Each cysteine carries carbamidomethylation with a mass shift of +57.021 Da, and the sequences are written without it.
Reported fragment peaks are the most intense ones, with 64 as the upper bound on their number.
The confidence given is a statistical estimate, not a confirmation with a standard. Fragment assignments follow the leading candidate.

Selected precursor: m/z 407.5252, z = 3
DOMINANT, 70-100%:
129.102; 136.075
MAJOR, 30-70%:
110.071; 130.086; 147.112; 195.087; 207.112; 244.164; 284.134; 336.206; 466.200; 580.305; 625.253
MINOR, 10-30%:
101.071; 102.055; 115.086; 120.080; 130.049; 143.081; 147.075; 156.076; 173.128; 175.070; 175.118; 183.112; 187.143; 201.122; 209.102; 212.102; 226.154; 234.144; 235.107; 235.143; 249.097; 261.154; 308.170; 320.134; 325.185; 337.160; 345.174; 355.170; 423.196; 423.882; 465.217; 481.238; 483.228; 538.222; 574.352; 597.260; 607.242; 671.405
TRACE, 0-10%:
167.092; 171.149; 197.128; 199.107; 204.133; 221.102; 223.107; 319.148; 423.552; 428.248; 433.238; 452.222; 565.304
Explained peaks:
immonium Q: 101.071
immonium H: 110.071
y1-NH3: 130.049
y1: 147.075
a2: 167.092
b2: 195.087
b4^2: 212.102
y2: 284.134
b3: 308.170
y3-H2O: 337.160
y3: 355.170
b4: 423.196
y4-H2O: 465.217
y4-NH3: 466.200
y4: 483.228
b5: 538.222
a6: 597.260
b6-H2O: 607.242
b6: 625.253
Top hit: GHLDDSLQAHQ - 99%
Mods: none
Formula: C50H77N17O19
Explained intensity: 31%
Protein: Spectrin alpha chain, non-erythrocytic 1-like (LOC116308157, A0A6P8J9G7)
Residues: 887-897
Observed mass: 1219.554 Da
Termini: one end was not made by the enzyme

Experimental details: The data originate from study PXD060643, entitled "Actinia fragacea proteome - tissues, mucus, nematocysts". Species sampled: Actinia fragacea. enzyme=trypsin. Fragmentation was carried out by HCD, with Q Exactive HF as the instrument.